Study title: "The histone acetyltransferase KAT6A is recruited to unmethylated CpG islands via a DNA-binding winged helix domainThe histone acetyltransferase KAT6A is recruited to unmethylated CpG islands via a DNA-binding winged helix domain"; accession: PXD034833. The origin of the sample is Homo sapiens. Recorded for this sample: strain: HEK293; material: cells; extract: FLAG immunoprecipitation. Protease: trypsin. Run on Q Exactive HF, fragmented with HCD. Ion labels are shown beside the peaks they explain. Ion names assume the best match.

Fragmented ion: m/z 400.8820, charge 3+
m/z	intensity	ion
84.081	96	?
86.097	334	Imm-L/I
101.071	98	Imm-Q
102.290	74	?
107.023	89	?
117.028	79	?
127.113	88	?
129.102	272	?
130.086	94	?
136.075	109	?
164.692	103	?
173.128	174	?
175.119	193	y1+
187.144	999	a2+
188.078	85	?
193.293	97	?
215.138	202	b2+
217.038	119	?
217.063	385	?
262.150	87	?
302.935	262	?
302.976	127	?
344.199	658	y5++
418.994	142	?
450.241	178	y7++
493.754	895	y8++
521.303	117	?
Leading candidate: TLSPDQRVER
Certainty: 90%
Modified residues: none; Elemental formula: C49H85N17O18; Monoisotopic mass: 1199.6258 Da; Error: -1.4 ppm; Matched intensity: 58%; Cleavages seen: 4 of 9; From protein: Inhibitor of growth protein 5 (ING5, Q8WYH8); Residues: 55-64; Species: Homo sapiens; Residues whose order the peaks leave open: T1-L2, P4-D5, Q6-E9